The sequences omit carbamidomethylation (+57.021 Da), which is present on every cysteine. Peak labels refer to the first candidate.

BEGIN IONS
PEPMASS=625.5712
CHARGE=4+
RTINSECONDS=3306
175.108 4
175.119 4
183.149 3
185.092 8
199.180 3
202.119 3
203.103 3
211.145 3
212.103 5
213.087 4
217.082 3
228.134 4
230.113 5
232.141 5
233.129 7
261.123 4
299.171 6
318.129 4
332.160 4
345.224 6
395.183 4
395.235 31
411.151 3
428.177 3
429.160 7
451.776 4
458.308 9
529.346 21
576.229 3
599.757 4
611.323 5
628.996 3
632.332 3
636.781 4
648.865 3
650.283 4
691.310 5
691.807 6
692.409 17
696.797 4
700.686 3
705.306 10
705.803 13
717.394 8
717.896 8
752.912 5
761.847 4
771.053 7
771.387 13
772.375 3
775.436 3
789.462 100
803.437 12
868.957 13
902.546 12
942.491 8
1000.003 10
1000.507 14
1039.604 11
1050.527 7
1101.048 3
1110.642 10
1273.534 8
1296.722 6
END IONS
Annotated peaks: {"175.119": "y1", "232.141": "y2", "345.224": "y3", "458.308": "y4", "529.346": "y5", "692.409": "y6", "789.462": "y7", "395.235": "y7^2", "902.546": "y8", "451.776": "y8^2", "1039.604": "y9", "1110.642": "y10", "1296.722": "y11", "648.865": "y11^2", "717.394": "y12^2", "752.912": "y13^2", "803.437": "y14^2", "868.957": "y15^2", "942.491": "y16^2", "1000.003": "y17^2", "1050.527": "y18^2", "700.686": "y18^3", "1101.048": "y19^2", "299.171": "b3", "175.108": "int TT-CO", "183.149": "int LP-CO", "185.092": "int TT-H2O", "202.119": "int QT-CO", "203.103": "int TT", "211.145": "int LP", "212.103": "int QT-H2O", "217.082": "int TD", "228.134": "int VQ", "230.113": "int QT", "233.129": "int PY-CO", "261.123": "int PY", "318.129": "int TTD", "332.160": "int PYA", "395.183": "int AHW", "717.896": "y12^2 M+1", "1000.507": "y17^2 M+1"}
Best hit: AVQTTDFMTAHWAHLPYALLGR
Estimated probability: 99%
Modified residues: none
Calculated mass: 2498.2529 Da
Precursor mass error: +1.1 ppm
Matched intensity: 76%
Bond coverage: 19 of 21
Organism: Cupriavidus necator
Neutral mass: 2498.256 Da
Residues whose order the peaks leave open: A1-Q3

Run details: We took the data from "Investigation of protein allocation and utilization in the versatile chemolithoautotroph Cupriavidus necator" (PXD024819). Sample: Cupriavidus necator H16. Sample conditions: strain: H16 (DSM 428); genome: GCA_000009285.2; material: whole cells; setting: chemostat steady state; medium: minimal medium, ammonium limitation (fructose carbon source); dilution rate: 0.20 per hour. Enzyme: trypsin. Mass spectrometer Q Exactive HF, fragmentation HCD.